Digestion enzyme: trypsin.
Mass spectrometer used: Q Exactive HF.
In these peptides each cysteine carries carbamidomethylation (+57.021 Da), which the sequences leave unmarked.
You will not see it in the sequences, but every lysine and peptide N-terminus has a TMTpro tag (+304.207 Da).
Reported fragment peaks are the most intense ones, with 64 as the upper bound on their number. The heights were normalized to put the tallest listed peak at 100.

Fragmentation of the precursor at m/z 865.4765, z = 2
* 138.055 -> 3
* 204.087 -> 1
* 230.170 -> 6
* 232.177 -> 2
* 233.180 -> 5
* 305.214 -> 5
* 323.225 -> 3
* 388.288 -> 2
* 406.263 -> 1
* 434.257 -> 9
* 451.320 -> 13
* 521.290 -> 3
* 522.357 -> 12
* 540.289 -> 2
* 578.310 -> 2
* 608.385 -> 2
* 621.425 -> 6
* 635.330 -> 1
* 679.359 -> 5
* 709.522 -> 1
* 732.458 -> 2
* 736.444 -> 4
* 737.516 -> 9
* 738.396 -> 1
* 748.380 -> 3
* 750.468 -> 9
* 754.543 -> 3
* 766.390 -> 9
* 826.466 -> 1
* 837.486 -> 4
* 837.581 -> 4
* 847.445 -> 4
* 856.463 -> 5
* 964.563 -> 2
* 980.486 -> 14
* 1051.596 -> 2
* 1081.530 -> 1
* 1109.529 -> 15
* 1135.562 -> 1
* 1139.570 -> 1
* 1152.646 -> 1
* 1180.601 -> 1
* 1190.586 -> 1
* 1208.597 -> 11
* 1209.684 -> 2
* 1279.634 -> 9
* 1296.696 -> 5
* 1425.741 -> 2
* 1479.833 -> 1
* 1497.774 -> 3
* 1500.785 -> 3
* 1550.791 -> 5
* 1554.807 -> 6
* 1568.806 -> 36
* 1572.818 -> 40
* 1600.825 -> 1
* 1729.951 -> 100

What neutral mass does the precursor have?
1728.938 Da, found by subtracting 1.00728 from the m/z and multiplying the difference by 2.

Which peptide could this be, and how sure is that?
ESGTSVDEVAK
Posterior probability: 99%

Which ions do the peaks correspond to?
{"y1": 451.320, "y2": 522.357, "y3": 621.425, "y4": 750.468, "y6": 964.563, "y7": 1051.596, "y8": 1152.646, "y10": 1296.696, "b1": 434.257, "b2": 521.290, "b3": 578.310, "b4": 679.359, "b5": 766.390, "b7": 980.486, "b8": 1109.529, "b9": 1208.597, "b10": 1279.634, "y4-H2O": 732.458, "b5-H2O": 748.380, "b6-H2O": 847.445, "b9-H2O": 1190.586, "a1": 406.263, "a5": 738.396, "a8": 1081.530, "a9": 1180.601, "prec": 1729.951, "whole tag": 305.214}

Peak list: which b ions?
b1, b2, b3, b4, b5, b7, b8, b9 and b10.